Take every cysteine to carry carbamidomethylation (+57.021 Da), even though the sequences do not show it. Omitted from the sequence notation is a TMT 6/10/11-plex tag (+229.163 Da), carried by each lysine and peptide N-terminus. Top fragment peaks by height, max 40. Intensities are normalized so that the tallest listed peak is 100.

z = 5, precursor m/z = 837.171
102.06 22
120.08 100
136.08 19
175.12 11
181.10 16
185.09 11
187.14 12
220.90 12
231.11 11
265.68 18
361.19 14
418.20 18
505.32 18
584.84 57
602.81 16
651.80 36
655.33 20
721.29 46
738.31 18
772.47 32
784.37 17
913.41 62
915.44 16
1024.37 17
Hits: {"YFDEEFTAQTITIT[Phospho]PPEKYDDDGMDGMDNER": "tentative", "YFDEEFTAQTITITPPEKY[Phospho]DDDGMDGMDNER": "doubtful", "YFDEEFT[Phospho]AQTITITPPEKYDDDGMDGMDNER": "doubtful", "YFDEEFTAQT[Phospho]ITITPPEKYDDDGMDGMDNER": "doubtful"}
The peaks do not settle the modification site.
Measured neutral mass: 4180.819 Da
Ion assignments for the first candidate: 175.12 (y1); 418.20 (y3); 721.29 (y6); 1024.37 (y9); 738.31 (y17^3+); 655.33 (b3); 784.37 (b4); 913.41 (b5); 102.06 (Imm-E); 120.08 (Imm-F); 136.08 (Imm-Y)

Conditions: Sample species: Mus musculus. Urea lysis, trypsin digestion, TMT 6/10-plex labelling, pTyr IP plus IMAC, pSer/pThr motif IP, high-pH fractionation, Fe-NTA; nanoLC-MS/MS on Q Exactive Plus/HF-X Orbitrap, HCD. Sample conditions: method: TMT labelled, phosphopeptide enrichment, LC-MS/MS. Protein digestion was performed with trypsin. The fragments were produced by HCD.